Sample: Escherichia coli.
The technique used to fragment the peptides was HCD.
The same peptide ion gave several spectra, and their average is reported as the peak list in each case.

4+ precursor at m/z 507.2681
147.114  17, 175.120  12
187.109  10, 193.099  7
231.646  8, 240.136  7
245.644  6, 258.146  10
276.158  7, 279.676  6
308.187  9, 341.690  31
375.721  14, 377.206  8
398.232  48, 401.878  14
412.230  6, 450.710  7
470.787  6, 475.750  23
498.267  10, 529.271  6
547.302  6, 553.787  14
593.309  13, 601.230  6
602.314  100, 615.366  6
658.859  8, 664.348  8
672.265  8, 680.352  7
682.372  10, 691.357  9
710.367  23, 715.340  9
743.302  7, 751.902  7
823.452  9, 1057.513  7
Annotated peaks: y1 (147.114), b2 (240.136), b4^2+ (245.644), y2-H2O (258.146), y2 (276.158), y3 (377.206), y10^3+ (401.878), b7^2+ (412.230), b5 (547.302), y9^2+ (553.787), y10-H2O^2+ (593.309), y10^2+ (602.314), y11^2+ (658.859), internal-PSRQPN (680.352), a6 (682.372), b6 (710.367), b13^2+ (751.902), b7 (823.452)
Proposed peptide: Q(pyro)KLHGYLPSRQPNFTEK (confidence 99%)
PTMs: cyclisation to pyroglutamate on Q1
Molecular formula: C92H140N26O26
Theoretical neutral mass: 2025.0432 Da
Share of listed intensity explained: 51%
From protein: Pyruvate dehydrogenase E1 component (aceE, P0AFG8)
Location: 457-473
Taxon: Escherichia coli
Order not fixed by the main ion series: Q1-K2, L3-H4, S9-N13